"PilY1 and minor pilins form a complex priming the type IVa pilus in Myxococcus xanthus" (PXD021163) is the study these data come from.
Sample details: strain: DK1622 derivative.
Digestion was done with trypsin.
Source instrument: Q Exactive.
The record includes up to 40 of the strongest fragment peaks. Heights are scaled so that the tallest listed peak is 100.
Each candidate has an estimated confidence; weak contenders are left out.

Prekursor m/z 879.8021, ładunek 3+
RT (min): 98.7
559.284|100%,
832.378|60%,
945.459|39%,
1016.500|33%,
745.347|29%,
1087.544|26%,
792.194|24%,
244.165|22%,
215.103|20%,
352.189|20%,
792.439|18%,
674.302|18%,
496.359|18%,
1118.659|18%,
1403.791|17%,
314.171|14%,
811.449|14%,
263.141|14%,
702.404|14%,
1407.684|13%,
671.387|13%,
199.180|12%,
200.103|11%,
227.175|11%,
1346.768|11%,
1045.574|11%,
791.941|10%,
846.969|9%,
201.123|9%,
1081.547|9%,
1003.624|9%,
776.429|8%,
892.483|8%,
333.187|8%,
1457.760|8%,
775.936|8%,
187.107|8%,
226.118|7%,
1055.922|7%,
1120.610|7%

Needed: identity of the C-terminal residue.
Arginine, R.

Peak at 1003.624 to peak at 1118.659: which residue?
gap=115.035; residue=aspartate (D); residue mass=115.027

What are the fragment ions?
- y3 +SAR, 333.19
- y5 +PE, 559.28
- y6 +D, 674.30
- y7 +A, 745.35
- y8 +S, 832.38
- y9 +L, 945.46
- y10 +A, 1016.50
- y11 +A, 1087.54
- b2 +LI, 227.18
- b4 +LR, 496.36
- b9, 1003.62
- b10 +D, 1118.66
- b12 +LD, 1346.77
- b13 +G, 1403.79
- b13(2+), 702.40
- b14(2+) +F, 775.94
- b15(2+) +A, 811.45
- b16(2+) +A, 846.97
- a2, 199.18
- int. LS, 201.12
- int. LAE, 314.17

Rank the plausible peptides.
{"LILRPPLAEDLDGFAALSADPESAR": 0.99}

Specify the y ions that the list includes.
y3, y5, y6, y7, y8, y9, y10 and y11.

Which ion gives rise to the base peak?
It is y5 at m/z 559.284: the last 5 residues (PESAR), charge 1+.

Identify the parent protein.
Acetyltransferase, GNAT family (MXAN_3439, Q1D6T7), residues 24 to 48.